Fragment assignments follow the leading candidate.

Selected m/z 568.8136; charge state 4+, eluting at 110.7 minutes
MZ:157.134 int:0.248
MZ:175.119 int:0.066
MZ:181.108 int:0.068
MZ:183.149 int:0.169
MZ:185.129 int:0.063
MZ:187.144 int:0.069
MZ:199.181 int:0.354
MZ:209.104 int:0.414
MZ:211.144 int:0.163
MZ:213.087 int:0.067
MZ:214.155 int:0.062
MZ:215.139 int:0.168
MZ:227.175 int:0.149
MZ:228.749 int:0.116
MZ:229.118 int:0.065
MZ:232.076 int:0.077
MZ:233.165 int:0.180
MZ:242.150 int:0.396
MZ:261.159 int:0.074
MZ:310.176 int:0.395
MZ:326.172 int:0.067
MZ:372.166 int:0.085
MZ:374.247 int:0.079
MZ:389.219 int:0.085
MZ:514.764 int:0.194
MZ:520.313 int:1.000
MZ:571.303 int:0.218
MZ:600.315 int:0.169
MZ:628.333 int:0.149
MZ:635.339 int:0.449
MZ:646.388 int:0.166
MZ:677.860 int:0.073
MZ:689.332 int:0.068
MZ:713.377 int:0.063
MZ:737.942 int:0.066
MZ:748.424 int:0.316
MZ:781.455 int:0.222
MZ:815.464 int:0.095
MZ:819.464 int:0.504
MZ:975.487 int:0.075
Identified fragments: 157.13 internal AL-CO; 181.11 a2; 183.15 internal PL-CO; 185.13 internal AL; 209.10 b2; 211.14 internal PL; 213.09 internal DP; 229.12 internal VE; 310.18 y2; 326.17 internal LDP; 372.17 b3; 514.76 b9++; 520.31 y4; 571.30 b10++; 635.34 y5; 677.86 b13++; 748.42 y6; 819.46 y7
Possible sequences:
1. HAYSVNKVELVGGVALDPLYK (0.99)
Formula: C105H166N26O30
Theoretical neutral mass: 2271.2263 Da
Error: -0.5 ppm
Matched intensity: 61%
Backbone bonds with an ion: 10 of 20
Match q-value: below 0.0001
Protein: Single-stranded DNA-binding protein, mitochondrial (mtss-1, P34496)
Location: 50-70
Protein's organism: Caenorhabditis elegans
Measured neutral mass: 2271.225 Da

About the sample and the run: The sample is from Caenorhabditis elegans. Recorded for this sample: material: whole animals, neuronal proteins labelled by TurboID; genotype: pan-neuronal pkc-1(A160E) gain of function; pan-neuronal TurboID; time: young adult; extract: streptavidin-enriched proteins, total peptides. The peptides result from digestion with trypsin. Fragmentation was carried out by HCD, with Q Exactive HF as the instrument.